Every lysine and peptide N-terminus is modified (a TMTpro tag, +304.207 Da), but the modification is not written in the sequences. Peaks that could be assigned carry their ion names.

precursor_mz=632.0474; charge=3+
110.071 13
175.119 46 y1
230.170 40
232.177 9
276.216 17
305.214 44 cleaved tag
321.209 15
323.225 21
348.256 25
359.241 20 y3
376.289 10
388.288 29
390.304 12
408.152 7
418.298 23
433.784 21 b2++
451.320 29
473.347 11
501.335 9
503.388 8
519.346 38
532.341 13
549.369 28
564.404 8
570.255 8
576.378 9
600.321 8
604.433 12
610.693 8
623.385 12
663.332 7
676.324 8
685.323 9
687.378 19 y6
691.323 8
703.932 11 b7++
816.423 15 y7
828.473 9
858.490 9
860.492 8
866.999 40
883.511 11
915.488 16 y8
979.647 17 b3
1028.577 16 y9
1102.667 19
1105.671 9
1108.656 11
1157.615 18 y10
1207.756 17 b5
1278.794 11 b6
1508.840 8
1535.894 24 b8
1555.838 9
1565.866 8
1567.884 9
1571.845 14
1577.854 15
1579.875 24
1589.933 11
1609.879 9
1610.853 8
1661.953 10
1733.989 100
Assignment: KELVEAQELAR
Estimated confidence: 0.99
Molecular formula: C71[13C]14H146N18[15N]4O25; Calculated mass: 1893.1181 Da; Backbone bonds with an ion: 9 of 10; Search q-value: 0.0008; Protein: Sarcolemmal membrane-associated protein (Slmap, Q3URD3); Residues: 521-531; Protein's organism: Mus musculus; Neutral mass: 1893.120 Da; Order taken from the database: L9-A10

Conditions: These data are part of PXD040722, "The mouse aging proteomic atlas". Source organism: Mus musculus. Recorded for this sample: strain: C57BL/6J; genotype: wild type; mixed in run: ages 6, 15, 24 and 30 months. Proteins were subjected to digestion with trypsin. What were the spectra measured on? Orbitrap Fusion Lumos.